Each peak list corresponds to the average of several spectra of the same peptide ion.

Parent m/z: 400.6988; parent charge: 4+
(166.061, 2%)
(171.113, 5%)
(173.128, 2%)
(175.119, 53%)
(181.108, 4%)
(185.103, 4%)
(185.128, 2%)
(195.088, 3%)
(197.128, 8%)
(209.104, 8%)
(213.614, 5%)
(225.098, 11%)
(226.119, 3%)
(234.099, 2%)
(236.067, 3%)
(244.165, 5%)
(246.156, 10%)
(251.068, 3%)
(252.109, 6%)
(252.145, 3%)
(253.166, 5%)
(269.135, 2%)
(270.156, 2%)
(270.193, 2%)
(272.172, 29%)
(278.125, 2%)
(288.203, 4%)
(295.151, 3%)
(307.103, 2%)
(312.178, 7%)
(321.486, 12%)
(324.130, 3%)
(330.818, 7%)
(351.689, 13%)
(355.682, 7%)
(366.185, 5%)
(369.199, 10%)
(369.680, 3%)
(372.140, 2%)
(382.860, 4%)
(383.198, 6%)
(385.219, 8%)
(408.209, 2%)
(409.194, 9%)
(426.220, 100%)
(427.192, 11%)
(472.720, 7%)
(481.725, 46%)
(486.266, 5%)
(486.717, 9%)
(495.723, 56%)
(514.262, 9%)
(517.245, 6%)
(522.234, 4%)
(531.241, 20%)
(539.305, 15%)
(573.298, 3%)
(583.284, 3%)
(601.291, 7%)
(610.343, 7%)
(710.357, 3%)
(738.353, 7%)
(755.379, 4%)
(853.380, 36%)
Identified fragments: 171.11 = int(IG), 175.12 = y1+, 181.11 = int(HA-CO), 185.10 = y3++, 185.13 = int(AI), 195.09 = int(GH), 209.10 = int(HA), 213.61 = y4++, 225.10 = int(SH), 252.11 = int(GGH), 253.17 = b2-NH3+, 270.16 = y5++, 270.19 = b2+, 295.15 = y2-NH3+, 312.18 = y2+, 324.13 = int(DHA), 330.82 = b8+++, 369.20 = y3+, 369.68 = b6++, 385.22 = b3+, 408.21 = y4-H2O+, 409.19 = y4-NH3+, 426.22 = y4+, 427.19 = b7++, 486.27 = a4+, 486.72 = b8-H2O++, 495.72 = b8++, 514.26 = b4+, 522.23 = b9-H2O++, 531.24 = b9++, 539.31 = y5+, 573.30 = a5+, 583.28 = b5-H2O+, 601.29 = b5+, 610.34 = y6+, 710.36 = a6+, 738.35 = b6+, 853.38 = b7+
Candidates:
- IRDESHDHAIGGHR	0.99
Mods: none
Theoretical neutral mass: 1598.7662 Da
Explained intensity: 71%
Bonds covered: 12 of 13
Protein match: UvrABC system protein C (uvrC, P0A8G0)
Residues: 533-546
Residues the ladder does not order: I1-R2

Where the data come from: The sample under study is from Escherichia coli. Spectra were acquired by HCD fragmentation.